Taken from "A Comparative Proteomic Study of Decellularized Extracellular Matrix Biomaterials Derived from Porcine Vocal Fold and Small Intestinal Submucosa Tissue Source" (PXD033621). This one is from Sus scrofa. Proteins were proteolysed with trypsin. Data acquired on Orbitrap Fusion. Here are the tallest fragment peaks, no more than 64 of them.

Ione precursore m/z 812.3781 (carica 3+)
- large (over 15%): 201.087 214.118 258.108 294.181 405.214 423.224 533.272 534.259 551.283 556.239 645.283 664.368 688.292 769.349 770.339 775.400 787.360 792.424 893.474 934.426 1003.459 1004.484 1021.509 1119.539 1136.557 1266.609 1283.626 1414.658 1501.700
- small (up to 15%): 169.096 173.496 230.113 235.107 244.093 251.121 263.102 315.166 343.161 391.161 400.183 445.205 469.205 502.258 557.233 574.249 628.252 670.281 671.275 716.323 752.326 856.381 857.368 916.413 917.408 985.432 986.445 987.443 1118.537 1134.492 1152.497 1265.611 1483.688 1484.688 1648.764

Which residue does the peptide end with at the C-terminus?
The residue is lysine (K).

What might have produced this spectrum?
1. AAAEGSSNVFSMFDQTQIQEFK [0.99]

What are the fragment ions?
201.087 internal AE
214.118 b3+
230.113 internal QT
235.107 internal FS
244.093 internal DQ
258.108 internal QE
263.102 internal FD
294.181 y2+
315.166 a4+
343.161 b4+
391.161 internal FDQ
400.183 b5+
405.214 y3-H2O+
423.224 y3+
469.205 b6-H2O+
533.272 y4-H2O+
534.259 y4-NH3+
551.283 y4+
556.239 b7-H2O+
574.249 b7+
664.368 y5+
670.281 b8-H2O+
688.292 b8+
769.349 b9-H2O+
770.339 b9-NH3+
775.400 y6-NH3+
787.360 b9+
792.424 y6+
893.474 y7+
916.413 b10-H2O+
917.408 b10-NH3+
934.426 b10+
1118.537 y9-H2O+
1119.539 y9-NH3+
1134.492 b12-H2O+
1136.557 y9+
1152.497 b12+
1265.611 y10-H2O+
1266.609 y10-NH3+
1283.626 y10+
1414.658 y11+
1483.688 y12-H2O+
1484.688 y12-H2O+ 13C
1501.700 y12+
1648.764 y13+